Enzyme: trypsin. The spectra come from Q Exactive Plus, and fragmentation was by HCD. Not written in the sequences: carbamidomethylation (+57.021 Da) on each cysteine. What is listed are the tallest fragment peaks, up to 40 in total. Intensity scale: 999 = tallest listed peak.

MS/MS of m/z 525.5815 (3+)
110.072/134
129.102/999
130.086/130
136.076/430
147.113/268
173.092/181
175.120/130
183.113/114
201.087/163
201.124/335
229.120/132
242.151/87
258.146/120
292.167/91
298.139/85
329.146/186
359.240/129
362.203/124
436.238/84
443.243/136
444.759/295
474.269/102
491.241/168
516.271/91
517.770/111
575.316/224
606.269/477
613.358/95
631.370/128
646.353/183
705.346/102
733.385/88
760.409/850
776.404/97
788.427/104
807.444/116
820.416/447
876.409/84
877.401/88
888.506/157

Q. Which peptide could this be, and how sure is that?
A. AEQLGAEGNVDESQK
Certainty: 0.99

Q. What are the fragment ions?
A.
m/z 129.102: y1-H2O
m/z 130.086: y1-NH3
m/z 147.113: y1
m/z 173.092: a2
m/z 201.087: b2
m/z 242.151: internal-LGA
m/z 258.146: y2-NH3
m/z 329.146: b3
m/z 362.203: y3
m/z 491.241: y4
m/z 606.269: y5
m/z 705.346: y6
m/z 876.409: y8

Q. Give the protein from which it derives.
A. Putative RNA-binding protein Luc7-like 1 (LUC7L, Q9NQ29), residues 140 to 154.

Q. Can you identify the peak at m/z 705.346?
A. m/z: 705.346 | Ion: y6 | Description: the last 6 residues (VDESQK), charge 1+

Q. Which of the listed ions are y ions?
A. y1, y3, y4, y5, y6 and y8.

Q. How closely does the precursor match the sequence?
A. Calculation gives m/z 525.5813, hence an error of +0.4 ppm.